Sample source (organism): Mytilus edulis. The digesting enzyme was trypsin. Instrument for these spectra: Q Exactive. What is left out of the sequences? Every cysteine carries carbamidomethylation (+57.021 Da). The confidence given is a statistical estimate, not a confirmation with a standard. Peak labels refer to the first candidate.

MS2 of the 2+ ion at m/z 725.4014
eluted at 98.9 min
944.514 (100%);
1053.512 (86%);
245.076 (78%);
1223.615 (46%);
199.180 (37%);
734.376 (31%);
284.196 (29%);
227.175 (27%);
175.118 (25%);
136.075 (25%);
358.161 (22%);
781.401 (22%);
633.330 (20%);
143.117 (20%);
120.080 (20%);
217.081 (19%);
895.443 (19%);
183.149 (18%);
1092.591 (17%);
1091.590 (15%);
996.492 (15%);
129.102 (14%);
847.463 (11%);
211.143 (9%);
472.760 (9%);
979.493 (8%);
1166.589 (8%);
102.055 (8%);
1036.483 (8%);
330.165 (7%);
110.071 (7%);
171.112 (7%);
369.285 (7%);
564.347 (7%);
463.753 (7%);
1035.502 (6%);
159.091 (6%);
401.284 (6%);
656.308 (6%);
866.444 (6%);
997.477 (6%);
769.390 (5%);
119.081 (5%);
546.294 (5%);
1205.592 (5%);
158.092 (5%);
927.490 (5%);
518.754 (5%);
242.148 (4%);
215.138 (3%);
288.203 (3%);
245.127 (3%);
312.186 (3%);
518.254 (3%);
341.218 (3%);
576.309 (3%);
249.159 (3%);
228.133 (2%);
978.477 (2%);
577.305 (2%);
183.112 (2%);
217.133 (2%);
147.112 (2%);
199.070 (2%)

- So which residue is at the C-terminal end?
  Arginine (R).

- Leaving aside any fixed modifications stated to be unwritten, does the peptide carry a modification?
  Modifications to report: none.

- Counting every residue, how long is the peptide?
  13 residues long.

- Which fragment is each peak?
  175.118	y1
288.203	y2
401.284	y3
564.347	y4
781.401	y6
895.443	y7
996.492	y8
1053.512	y9
1166.589	y10
1223.615	y11
227.175	b2
284.196	b3
158.092	y1-NH3
978.477	y8-H2O
1035.502	y9-H2O
1036.483	y9-NH3
518.254	y9-H2O 2+
199.180	a2
143.117	internal-LG-CO
171.112	internal-LG
228.133	internal-GIG
341.218	internal-LGIG
136.075	immonium Y

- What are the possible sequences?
  LLGIGTNGCYLIR
Assignment confidence: very high